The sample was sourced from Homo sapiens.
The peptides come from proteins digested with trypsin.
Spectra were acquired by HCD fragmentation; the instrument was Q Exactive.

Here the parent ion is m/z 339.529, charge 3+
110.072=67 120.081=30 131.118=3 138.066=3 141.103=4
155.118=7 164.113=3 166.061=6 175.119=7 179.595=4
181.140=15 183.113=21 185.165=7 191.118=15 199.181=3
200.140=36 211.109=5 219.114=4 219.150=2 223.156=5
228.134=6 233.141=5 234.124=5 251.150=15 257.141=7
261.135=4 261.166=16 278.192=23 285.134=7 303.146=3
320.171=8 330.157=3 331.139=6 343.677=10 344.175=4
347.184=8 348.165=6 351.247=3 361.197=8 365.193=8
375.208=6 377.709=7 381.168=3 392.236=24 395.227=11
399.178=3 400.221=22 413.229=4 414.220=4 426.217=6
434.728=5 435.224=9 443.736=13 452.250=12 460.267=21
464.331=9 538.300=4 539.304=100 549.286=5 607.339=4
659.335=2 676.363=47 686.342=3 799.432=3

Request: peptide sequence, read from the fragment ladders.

In neutral form, the 3+ precursor at m/z 339.529 has a mass of 1015.565 Da.

y series | from C-terminus | start H2O + H+ (19.018):
y1 181.140: +162.122 = R(+6.02)
y2 278.192: +97.052 = P
y3 392.236: +114.044 = N
y4 539.304: +147.068 = F
y5 676.363: +137.059 = H
The last y ion falls 340.21 short of MH+, which corresponds to a gap, not read here

Putting the steps together: [340.21 Da]HFNPR[Label:13C(6)]. This is not a full sequence.

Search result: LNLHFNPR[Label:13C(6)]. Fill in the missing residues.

340.21 = LNL (calculated 340.211)
The peptide's calculated mass is 1015.566 Da.

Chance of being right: 99%
Fragment annotation: y1 at 181.140 | y2 at 278.192 | y3 at 392.236 | y4 at 539.304 | y5 at 676.363 | y6 2+ at 395.227 | y7 2+ at 452.250 | b2 at 228.134 | y1-NH3 at 164.113 | y2-NH3 at 261.166 | y3-NH3 at 375.208 | y5-NH3 at 659.335 | y7-NH3 2+ at 443.736 | b2-NH3 at 211.109 | b4-H2O at 460.267 | b5-H2O at 607.339 | b6-H2O 2+ at 361.197 | a2 at 200.140 | int(LH-CO) at 223.156 | int(LH) at 251.150 | int(HF-CO) at 257.141 | int(HF) at 285.134 | int(NLH) at 365.193 | int(HFN) at 399.178 | imm H at 110.072 | imm F at 120.081